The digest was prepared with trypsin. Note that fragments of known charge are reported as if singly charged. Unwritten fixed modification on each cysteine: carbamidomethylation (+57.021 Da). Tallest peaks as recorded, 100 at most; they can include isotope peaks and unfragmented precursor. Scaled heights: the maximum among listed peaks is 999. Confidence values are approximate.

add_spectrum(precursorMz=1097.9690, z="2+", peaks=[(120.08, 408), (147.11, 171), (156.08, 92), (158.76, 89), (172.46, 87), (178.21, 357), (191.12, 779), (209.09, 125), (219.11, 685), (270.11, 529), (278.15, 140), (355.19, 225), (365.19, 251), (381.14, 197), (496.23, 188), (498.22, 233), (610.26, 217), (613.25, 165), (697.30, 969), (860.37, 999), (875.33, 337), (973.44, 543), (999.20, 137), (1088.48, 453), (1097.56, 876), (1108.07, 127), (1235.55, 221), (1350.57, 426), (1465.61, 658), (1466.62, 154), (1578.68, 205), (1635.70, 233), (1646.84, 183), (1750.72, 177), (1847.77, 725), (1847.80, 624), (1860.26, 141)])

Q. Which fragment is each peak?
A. y1 +K 147.11 | y2 +M 278.15 | y3 +S 365.19 | y4 +M 496.23 | y5 +N 610.26 | y6 +S 697.30 | y7 +Y 860.37 | y8 +I 973.44 | y9 +D 1088.48 | y10 +F 1235.55 | y11 +D 1350.57 | y12 +D 1465.61 | y13 +L 1578.68 | y14 +G 1635.70 | y15 +D 1750.72 | y16 +P 1847.77 | b2 +AF 219.11 | a2 191.12 | PDG internal 270.11 | PDGLD internal 498.22 | PDGLDD internal 613.25 | immonium F 120.08 | y12 iso1 1466.62

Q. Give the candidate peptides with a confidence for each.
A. AFEPDGLDDFDIYSNMSMK
Chance of being right: 99%